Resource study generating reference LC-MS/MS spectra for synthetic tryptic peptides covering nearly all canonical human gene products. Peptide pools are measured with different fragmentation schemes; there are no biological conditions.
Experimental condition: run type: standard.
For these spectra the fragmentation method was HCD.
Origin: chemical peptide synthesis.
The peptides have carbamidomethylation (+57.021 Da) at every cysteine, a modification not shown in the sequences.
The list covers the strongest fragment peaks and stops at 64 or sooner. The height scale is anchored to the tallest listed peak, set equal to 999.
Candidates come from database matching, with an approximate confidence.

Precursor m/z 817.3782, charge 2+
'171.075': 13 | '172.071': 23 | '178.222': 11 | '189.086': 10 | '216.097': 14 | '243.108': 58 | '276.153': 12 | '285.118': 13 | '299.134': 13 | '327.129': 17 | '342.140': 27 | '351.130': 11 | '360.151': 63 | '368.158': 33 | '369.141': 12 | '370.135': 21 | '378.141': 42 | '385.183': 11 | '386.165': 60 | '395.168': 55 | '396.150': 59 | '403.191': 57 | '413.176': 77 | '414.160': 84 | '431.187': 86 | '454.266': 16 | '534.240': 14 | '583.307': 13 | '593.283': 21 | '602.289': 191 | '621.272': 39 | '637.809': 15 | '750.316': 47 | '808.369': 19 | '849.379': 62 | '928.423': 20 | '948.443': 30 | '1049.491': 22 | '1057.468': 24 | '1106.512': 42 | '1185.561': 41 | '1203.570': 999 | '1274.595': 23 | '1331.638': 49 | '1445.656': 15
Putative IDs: {"STNGAPGTVVESEEEK": 0.99}
Mods: none; Elemental formula: C66H108N18O30; Calculated mass: 1632.7479 Da; Error: -3.7 ppm; Share of listed intensity explained: 85%; Bonds covered: 12 of 15; Measured neutral mass: 1632.742 Da
Peak assignments:
171.075 → b2-H2O
172.071 → NG internal
189.086 → b2
216.097 → TN internal
243.108 → NGA internal
276.153 → y2
285.118 → b3-H2O
342.140 → b4-H2O
360.151 → b4
403.191 → a5
413.176 → b5-H2O
414.160 → b5-NH3
431.187 → b5
454.266 → PGTVV internal
534.240 → y4
583.307 → PGTVVE internal
593.283 → y11-H2O²⁺
602.289 → y11²⁺
621.272 → y5
637.809 → y12²⁺
750.316 → y6
808.369 → precursor-H2O²⁺
849.379 → y7
948.443 → y8
1049.491 → y9
1106.512 → y10
1185.561 → y11-H2O
1203.570 → y11
1274.595 → y12
1331.638 → y13
1445.656 → y14